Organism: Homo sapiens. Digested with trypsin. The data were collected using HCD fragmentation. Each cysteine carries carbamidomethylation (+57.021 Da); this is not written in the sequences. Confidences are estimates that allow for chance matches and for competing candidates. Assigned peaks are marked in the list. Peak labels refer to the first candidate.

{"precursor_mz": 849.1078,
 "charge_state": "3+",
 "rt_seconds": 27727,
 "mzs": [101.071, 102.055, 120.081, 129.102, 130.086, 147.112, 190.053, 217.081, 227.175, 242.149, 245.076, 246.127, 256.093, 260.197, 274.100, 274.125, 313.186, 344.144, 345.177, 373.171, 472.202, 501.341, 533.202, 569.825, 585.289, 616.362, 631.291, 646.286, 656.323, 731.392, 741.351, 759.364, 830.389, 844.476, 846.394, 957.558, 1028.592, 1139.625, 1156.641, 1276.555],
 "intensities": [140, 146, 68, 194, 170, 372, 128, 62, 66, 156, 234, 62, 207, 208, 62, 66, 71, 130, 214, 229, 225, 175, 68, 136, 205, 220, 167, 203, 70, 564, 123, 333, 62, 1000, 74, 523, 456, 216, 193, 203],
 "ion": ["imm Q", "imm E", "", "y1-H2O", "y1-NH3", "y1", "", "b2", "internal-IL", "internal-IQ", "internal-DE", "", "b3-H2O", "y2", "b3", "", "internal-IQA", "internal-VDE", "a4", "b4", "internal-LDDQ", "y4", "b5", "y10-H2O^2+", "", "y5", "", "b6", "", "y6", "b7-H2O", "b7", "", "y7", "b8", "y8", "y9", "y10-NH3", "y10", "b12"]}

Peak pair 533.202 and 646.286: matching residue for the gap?
Peak-to-peak difference 113.084; matches leucine or isoleucine (L/I), residue mass 113.084.

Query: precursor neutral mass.
The calculation (m/z − 1.00728) × 3 returns 2544.302 Da.

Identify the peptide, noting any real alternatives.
{"DTGVCILSSVDEIQAILDDQIIK": 0.99}

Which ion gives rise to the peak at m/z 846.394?
Ion b8 is the peak at m/z 846.394: the first 8 residues (DTGVCILS), charge 1+.

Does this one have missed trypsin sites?
No, none.

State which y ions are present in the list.
y1, y2, y4, y5, y6, y7, y8, y9 and y10.

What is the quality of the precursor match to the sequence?
The expected m/z is 849.1070, making the error +0.9 ppm.